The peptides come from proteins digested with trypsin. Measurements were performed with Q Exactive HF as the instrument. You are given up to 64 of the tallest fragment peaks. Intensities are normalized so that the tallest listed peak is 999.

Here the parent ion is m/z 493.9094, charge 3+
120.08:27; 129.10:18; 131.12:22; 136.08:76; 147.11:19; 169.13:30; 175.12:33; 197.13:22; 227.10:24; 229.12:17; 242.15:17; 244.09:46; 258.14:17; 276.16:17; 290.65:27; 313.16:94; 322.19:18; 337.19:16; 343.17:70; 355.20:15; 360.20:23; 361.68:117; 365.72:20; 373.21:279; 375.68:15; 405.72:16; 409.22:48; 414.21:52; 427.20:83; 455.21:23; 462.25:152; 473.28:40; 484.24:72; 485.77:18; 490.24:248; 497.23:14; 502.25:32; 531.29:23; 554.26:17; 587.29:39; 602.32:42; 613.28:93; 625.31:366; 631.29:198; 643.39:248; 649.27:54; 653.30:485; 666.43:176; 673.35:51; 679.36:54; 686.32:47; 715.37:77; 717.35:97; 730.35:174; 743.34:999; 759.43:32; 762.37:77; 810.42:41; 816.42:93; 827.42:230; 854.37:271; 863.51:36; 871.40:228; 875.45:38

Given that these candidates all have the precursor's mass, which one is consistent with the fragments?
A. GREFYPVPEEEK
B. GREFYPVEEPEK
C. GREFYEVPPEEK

B, namely GREFYPVEEPEK.

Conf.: almost certain
Peak labels: immonium F = 120.08, y1-18 = 129.10, immonium Y = 136.08, y1 = 147.11, y2-18 = 258.14, y2 = 276.16, b3 = 343.17, y3-18 = 355.20, y3 = 373.21, b6^2 = 375.68, y7^2 = 414.21, a4 = 462.25, y4-18 = 484.24, b4 = 490.24, y4 = 502.25, b9^2 = 554.26, y5-18 = 613.28, a5 = 625.31, y5 = 631.29, b5 = 653.30, y7 = 827.42